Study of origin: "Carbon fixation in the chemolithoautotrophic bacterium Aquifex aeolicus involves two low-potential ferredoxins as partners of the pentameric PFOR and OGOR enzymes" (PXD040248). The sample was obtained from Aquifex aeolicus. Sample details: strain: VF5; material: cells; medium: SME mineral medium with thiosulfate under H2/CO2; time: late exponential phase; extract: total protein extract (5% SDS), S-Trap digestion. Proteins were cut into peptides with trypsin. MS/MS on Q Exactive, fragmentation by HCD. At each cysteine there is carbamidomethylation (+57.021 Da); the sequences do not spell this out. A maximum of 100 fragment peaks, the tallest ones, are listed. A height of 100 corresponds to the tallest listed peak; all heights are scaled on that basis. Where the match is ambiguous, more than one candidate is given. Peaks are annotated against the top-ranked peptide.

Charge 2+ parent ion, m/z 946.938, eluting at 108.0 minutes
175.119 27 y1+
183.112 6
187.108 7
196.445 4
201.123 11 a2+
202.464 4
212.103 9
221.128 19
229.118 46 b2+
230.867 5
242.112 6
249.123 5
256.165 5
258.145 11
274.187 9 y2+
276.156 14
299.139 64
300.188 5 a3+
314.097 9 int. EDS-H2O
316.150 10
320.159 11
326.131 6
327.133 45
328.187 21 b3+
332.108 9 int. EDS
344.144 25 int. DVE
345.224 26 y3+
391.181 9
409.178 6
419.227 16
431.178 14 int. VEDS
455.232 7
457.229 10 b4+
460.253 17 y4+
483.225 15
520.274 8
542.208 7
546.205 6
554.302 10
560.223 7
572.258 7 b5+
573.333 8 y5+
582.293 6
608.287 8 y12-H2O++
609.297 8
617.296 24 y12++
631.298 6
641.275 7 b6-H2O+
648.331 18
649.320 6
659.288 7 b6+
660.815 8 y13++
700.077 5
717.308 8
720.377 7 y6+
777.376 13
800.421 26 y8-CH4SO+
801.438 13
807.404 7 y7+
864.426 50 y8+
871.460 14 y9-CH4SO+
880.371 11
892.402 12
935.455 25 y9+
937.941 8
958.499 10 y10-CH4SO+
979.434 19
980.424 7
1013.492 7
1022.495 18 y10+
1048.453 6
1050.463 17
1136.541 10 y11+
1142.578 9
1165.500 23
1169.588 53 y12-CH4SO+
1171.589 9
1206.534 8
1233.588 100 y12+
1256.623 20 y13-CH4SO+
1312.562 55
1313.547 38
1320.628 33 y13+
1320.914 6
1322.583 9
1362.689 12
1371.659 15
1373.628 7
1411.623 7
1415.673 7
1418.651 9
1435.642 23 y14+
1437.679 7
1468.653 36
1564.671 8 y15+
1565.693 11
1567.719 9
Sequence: LDVEDSPNSAGSM(ox)IDAVR at M+1 [fairly confident, 90%]
Matched intensity: 48%
Residues whose order the peaks leave open: L1-D2